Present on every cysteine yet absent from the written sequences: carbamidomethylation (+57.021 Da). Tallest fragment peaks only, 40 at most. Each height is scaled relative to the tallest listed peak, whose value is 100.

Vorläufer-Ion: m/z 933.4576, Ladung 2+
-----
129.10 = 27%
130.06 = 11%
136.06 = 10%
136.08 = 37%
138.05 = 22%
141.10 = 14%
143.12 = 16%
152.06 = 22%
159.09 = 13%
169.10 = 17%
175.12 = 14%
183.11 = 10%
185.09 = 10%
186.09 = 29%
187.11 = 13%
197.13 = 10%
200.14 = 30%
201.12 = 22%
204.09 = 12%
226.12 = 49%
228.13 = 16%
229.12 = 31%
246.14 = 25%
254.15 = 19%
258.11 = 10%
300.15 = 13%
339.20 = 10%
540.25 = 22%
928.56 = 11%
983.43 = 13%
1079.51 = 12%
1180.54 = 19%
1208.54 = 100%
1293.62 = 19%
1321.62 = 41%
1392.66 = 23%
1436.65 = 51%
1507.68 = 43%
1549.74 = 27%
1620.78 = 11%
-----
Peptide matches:
1. LDPQLQLHCSDEIANL [0.75]
2. none of these [0.25]
Fragment assignments:
246.14 → y2+
229.12 → b2+
1436.65 → b12+
1549.74 → b13+
1620.78 → b14+
228.13 → y2-H2O+
300.15 → y3-NH3+
201.12 → a2+

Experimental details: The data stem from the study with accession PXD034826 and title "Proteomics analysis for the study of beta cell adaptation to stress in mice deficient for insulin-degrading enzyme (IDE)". Sample origin: Mus musculus. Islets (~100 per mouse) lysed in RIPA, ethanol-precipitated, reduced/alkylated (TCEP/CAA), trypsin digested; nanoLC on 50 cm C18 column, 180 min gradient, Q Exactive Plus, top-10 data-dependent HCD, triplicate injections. Experimental condition: strain: NOD; material: pancreatic islets. The protease here was trypsin. Fragments with a clear isotope pattern were recalculated as singly charged ions.